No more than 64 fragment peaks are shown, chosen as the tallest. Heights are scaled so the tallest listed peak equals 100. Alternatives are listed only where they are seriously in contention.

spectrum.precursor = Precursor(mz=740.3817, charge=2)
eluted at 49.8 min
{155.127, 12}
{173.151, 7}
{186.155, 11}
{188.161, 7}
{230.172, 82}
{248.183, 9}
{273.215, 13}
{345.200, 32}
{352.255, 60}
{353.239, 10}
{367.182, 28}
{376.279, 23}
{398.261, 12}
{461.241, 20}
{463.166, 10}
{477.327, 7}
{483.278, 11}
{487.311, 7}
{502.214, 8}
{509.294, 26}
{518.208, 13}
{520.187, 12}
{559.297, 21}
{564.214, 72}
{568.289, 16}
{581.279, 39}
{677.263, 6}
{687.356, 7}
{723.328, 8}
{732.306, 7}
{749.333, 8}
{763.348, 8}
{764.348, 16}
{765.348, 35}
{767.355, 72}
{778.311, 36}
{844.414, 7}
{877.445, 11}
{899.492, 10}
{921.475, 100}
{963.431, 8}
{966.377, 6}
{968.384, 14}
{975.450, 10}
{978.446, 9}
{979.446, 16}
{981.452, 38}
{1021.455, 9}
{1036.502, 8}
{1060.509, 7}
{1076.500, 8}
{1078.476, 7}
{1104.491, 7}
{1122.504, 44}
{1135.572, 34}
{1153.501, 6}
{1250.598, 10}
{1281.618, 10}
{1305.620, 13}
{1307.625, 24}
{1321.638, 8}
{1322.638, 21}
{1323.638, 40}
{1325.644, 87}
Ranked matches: unknown
Measured neutral mass: 1478.749 Da

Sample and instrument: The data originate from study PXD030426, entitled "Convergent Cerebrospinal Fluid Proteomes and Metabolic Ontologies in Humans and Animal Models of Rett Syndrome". Species listed for the study: Homo sapiens and Rattus norvegicus. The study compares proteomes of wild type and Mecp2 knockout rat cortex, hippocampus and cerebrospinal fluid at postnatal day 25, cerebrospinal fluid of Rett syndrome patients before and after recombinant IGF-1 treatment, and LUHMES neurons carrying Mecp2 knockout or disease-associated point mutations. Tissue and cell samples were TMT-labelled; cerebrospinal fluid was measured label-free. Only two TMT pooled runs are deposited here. The protease used was trypsin. The mass spectrometer used was Orbitrap Fusion Lumos, with HCD as the fragmentation method.